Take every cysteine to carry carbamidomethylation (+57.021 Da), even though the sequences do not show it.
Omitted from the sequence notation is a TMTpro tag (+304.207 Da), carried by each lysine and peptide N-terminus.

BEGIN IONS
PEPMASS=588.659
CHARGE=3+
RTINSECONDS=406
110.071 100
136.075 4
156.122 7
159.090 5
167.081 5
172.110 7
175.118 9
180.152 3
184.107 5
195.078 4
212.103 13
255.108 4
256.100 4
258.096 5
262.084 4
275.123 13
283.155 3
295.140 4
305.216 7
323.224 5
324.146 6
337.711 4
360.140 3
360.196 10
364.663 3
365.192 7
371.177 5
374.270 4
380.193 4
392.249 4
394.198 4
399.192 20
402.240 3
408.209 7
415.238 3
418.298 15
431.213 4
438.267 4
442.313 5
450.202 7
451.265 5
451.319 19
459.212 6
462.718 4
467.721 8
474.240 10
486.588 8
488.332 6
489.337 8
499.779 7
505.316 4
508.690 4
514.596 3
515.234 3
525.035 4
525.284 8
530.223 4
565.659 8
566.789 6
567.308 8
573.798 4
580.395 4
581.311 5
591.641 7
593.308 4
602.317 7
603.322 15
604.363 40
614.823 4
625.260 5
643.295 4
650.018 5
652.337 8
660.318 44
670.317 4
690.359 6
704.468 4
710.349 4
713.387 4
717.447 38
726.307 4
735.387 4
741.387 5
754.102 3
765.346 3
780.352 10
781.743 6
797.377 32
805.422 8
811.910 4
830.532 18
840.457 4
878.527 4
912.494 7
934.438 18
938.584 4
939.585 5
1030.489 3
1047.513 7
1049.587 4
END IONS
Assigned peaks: 110.071: imm H; 159.090: imm W; 175.118: y_1+; 275.123: internal-HH; 324.146: internal-HW; 360.196: y_3+; 399.192: y_6++; 418.298: b_1+; 459.212: y_7-NH3++; 467.721: y_7++; 474.240: y_4+; 489.337: b_2+; 604.363: b_3+; 643.295: y_5-NH3+; 660.318: y_5+; 717.447: b_4+; 780.352: y_6-NH3+; 797.377: y_6+; 830.532: b_5+; 934.438: y_7+; 1030.489: y_8-NH3+; 1047.513: y_8+
Sequences that fit:
1. LADIIHHWNANR (prob. 99%)
Mods: only the fixed ones; Monoisotopic mass: 1762.9552 Da; Explained intensity: 51%; Cleavages seen: 10 of 11; Species: Homo sapiens; Residues whose order the peaks leave open: A10-N11

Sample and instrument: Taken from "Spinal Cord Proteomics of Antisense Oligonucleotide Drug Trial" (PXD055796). The sample comes from Homo sapiens. Sample conditions: run type: fraction series; material: spinal cord tissue; extract: high-pH reversed-phase peptide fraction; fraction: 24. Digest: trypsin. The instrument was Orbitrap Astral, and the fragmentation method was HCD.